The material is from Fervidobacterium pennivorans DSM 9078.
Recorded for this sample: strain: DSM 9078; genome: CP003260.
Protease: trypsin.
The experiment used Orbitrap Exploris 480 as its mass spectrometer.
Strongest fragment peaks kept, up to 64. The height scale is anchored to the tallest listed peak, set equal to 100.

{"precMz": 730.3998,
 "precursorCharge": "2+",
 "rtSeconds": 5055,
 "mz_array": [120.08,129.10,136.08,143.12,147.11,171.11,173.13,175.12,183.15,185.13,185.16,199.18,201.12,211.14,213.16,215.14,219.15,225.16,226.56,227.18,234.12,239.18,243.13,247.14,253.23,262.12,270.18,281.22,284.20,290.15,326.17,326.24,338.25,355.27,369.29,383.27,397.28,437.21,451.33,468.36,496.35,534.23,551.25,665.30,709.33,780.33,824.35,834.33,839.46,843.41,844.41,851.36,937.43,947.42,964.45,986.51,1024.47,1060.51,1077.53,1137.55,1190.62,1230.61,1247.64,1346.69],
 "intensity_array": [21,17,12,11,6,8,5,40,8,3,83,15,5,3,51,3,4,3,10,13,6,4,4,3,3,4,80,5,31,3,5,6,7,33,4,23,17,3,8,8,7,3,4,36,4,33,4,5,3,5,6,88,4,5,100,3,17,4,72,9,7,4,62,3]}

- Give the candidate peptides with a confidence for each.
  1. LVGLLLADNNFDR | 99%

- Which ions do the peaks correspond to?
  175.12  y1
290.15  y2
437.21  y3
551.25  y4
665.30  y5
780.33  y6
851.36  y7
964.45  y8
1077.53  y9
1190.62  y10
1247.64  y11
213.16  b2
270.18  b3
383.27  b4
496.35  b5
534.23  y4-NH3
834.33  y7-NH3
947.42  y8-NH3
1060.51  y9-NH3
1230.61  y11-NH3
185.16  a2
355.27  a4
468.36  a5
143.12  int GL-CO
171.11  int GL
185.13  int LA
199.18  int LL-CO
227.18  int LL
234.12  int NF-CO
262.12  int NF
284.20  int GLL
397.28  int GLLL
120.08  imm. F

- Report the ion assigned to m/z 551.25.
  That's y4 at m/z 551.25, in other words the last 4 residues (NFDR), charge 1+.

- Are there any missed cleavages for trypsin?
  Zero.

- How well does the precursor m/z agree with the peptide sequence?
  Theoretical m/z = 730.3988, thus error = +1.3 ppm.